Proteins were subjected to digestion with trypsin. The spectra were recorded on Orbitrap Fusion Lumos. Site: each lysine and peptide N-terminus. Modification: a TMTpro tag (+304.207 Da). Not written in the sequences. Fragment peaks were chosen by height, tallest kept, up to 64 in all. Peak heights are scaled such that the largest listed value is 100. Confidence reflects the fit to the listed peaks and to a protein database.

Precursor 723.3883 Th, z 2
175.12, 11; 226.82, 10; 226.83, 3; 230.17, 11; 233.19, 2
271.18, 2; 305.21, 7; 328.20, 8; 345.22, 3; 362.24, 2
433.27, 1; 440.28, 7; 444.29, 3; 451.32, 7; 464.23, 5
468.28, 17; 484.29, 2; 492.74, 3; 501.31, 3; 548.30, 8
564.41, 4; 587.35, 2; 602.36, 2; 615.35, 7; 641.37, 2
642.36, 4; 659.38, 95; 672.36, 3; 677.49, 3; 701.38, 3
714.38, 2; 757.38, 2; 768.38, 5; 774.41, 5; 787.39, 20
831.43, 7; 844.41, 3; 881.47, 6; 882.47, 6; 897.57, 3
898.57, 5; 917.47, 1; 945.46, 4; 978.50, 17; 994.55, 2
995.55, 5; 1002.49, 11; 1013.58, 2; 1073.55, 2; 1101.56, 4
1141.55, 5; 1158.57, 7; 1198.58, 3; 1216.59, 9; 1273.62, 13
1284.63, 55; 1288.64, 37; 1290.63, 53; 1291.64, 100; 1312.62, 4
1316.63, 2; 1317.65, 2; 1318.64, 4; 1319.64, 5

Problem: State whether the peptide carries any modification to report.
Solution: No, there is none to report.

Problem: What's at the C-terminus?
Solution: R, arginine.

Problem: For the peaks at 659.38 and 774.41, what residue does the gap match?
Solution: The distance between the peaks is 115.03, which fits the residue mass of aspartate (D), 115.03.

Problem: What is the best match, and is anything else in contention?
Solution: YFGDGTGVGLR
Estimated confidence: 99%

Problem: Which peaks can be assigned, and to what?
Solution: {"y1": 175.12, "y2-17": 271.18, "tag ion": 305.21, "y3-17": 328.20, "y3": 345.22, "a1": 440.28, "y4": 444.29, "b1": 468.28, "y5-17": 484.29, "y5": 501.31, "a2": 587.35, "y6": 602.36, "b2": 615.35, "y7-18": 641.37, "y7-17": 642.36, "y7": 659.38, "b3": 672.36, "p-18^2": 714.38, "y8-17": 757.38, "y8": 774.41, "b4": 787.39, "y9": 831.43, "b5": 844.41, "a6": 917.47, "b6": 945.46, "y10": 978.50, "b7": 1002.49, "a8": 1073.55, "b8": 1101.56, "b9": 1158.57}
Another precursor seems to contribute: GADGYLLK (2+), giving b2 433.27, y1 451.32, b3 548.30, y2 564.41, y3 677.49, b5 768.38, b6 881.47, y5 897.57, b7 994.55